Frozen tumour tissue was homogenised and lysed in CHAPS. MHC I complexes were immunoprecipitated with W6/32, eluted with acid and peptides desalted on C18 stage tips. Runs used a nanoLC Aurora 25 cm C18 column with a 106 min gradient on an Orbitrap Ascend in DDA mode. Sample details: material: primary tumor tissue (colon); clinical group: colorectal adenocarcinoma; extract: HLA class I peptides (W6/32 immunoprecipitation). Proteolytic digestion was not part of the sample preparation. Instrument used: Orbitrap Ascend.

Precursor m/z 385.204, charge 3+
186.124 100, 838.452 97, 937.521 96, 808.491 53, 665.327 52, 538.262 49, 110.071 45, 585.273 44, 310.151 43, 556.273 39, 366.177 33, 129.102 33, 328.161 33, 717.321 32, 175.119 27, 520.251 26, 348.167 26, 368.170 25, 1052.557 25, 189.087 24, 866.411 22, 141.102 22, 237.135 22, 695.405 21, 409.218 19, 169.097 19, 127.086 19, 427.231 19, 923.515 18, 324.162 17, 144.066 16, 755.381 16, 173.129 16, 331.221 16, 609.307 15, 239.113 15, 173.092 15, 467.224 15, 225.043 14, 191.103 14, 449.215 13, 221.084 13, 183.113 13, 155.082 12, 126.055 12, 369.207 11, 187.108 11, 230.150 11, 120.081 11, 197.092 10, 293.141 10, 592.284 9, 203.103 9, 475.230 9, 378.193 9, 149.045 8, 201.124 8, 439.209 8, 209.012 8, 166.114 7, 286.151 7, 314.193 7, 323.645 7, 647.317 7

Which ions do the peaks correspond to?
175.119	y1 +R
331.221	y2 +R
166.114	y2²⁺
609.307	y4 +YD
369.207	y5²⁺ +K
838.452	y6 +T
937.521	y7 +V
314.193	y2-NH3
592.284	y4-NH3
189.087	a2

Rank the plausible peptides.
DTVTKYDRR
Match probability: 0.99

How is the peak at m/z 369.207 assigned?
The signal at m/z 369.207 is annotated y5²⁺: the last 5 residues (KYDRR), charge 2+.

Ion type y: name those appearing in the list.
y1, y2, y4, y5, y6 and y7.

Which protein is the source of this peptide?
Unconventional myosin-Ie (MYO1E, Q12965), residues 768 to 776.